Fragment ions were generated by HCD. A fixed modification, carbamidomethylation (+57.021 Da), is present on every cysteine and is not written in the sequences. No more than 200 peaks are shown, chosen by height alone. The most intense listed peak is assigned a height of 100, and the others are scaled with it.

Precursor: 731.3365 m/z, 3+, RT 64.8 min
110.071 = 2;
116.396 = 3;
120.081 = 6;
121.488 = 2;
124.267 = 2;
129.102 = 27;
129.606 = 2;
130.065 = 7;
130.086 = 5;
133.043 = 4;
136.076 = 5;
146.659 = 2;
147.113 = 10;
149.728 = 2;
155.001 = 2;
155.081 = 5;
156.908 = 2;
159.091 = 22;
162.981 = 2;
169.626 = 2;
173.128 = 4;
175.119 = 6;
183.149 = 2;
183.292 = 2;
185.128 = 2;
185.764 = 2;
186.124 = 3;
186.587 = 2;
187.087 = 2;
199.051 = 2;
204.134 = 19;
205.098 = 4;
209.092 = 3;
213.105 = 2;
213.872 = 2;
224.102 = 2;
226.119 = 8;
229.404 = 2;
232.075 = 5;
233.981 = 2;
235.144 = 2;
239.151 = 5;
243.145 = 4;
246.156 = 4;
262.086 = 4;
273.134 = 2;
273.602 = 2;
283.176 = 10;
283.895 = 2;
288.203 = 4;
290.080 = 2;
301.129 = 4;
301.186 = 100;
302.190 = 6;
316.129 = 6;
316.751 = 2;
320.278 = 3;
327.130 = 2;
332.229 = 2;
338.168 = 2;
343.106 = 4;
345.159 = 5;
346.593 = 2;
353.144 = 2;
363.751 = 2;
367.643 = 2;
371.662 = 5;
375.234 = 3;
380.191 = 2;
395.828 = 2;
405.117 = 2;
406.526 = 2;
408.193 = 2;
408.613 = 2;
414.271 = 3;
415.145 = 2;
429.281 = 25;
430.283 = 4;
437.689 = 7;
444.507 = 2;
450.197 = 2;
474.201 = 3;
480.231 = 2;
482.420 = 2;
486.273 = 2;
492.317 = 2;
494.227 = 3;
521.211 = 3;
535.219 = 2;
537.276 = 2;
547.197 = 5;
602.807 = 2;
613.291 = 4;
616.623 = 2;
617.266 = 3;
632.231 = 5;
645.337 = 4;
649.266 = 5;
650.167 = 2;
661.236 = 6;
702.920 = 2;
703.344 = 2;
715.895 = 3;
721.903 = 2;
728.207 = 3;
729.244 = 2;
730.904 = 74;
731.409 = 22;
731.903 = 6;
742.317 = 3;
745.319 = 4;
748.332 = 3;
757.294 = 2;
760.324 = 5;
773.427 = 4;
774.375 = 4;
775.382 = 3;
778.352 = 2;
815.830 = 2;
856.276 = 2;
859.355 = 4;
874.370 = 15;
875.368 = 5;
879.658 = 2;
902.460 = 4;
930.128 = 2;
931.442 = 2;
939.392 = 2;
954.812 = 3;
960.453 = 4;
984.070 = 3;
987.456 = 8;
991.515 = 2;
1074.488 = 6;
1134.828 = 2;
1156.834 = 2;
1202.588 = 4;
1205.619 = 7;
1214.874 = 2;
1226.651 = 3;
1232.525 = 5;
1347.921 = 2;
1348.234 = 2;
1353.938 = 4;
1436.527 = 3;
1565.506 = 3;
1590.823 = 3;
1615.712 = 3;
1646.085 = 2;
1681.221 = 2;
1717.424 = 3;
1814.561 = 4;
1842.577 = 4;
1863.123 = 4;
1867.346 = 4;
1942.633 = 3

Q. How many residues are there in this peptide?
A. The peptide has 19 residues.

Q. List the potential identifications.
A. KNPDGTM(ox)NLMNWECAIPGK
Conf.: near certain, 99%

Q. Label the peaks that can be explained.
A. y1+ +K 147.113, y2+ +G 204.134, y3+ +P 301.186, y4+ +I 414.271, y6+ +CA 645.337, y7+ +E 774.375, y8+ +W 960.453, y9+ +N 1074.488, b2+ +KN 243.145, b6+ 613.291, b7+ +M(ox) 760.324, b8+ +N 874.370, b8++ 437.689, b9+ +L 987.456, b9++ 494.227, b11+ +MN 1232.525, y1-H2O+ 129.102, y1-NH3+ 130.086, y2-H2O+ 186.124, y3-H2O+ 283.176, b2-NH3+ 226.119, b7-H2O+ 742.317, b7-H2O++ 371.662, int(PG) 155.081, int(AI) 185.128, int(CA) 232.075, int(M(ox)N) 262.086, int(NW-CO) 273.134, int(EC) 290.080, int(NW) 301.129, int(WE) 316.129, int(NPD) 327.130, int(CAI) 345.159, int(ECAI) 474.201, int(WECA) 547.197, int(PDGTM(ox)N) 632.231, immonium C(cam) 133.043, immonium W 159.091, y3+ 13C 302.190, y7+ 13C 775.382, b8+ 13C 875.368

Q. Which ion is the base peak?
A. The ion at m/z 301.186 is y3+, corresponding to the last 3 residues (PGK), charge 1+.